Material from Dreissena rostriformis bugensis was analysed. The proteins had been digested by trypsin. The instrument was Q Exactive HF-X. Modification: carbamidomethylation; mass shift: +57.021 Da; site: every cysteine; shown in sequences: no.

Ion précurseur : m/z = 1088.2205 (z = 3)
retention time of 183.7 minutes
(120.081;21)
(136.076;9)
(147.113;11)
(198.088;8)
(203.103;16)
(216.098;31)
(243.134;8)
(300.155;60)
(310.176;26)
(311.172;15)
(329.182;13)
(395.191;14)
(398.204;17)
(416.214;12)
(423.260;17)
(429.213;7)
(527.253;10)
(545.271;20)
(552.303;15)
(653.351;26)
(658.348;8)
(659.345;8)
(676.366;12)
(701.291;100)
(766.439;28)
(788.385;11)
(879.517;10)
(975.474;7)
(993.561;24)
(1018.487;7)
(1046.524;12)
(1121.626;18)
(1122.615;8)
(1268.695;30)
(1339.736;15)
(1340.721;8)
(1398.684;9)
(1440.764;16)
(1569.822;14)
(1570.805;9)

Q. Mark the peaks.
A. 147.113: y1+, 310.176: y2+, 423.260: y3+, 552.303: y4+, 653.351: y5+, 766.439: y6+, 879.517: y7+, 993.561: y8+, 1121.626: y9+, 1268.695: y10+, 1339.736: y11+, 1440.764: y12+, 1569.822: y13+, 216.098: b2+, 329.182: b3+, 416.214: b4+, 676.366: b6+, 198.088: b2-H2O+, 311.172: b3-H2O+, 398.204: b4-H2O+, 545.271: b5-H2O+, 659.345: b6-NH3+, 788.385: b7-NH3+, 975.474: b9-H2O+, 1046.524: b10-H2O+, 243.134: int(IE), 300.155: int(ALD), 120.081: immonium F, 136.076: immonium Y

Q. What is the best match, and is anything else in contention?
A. {"NTLSFIETSALDSTNVETAFQNILTEIYK": "99%"}

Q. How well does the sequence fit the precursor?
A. Calc. m/z 1088.2170, error +3.2 ppm.

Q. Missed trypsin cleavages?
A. No.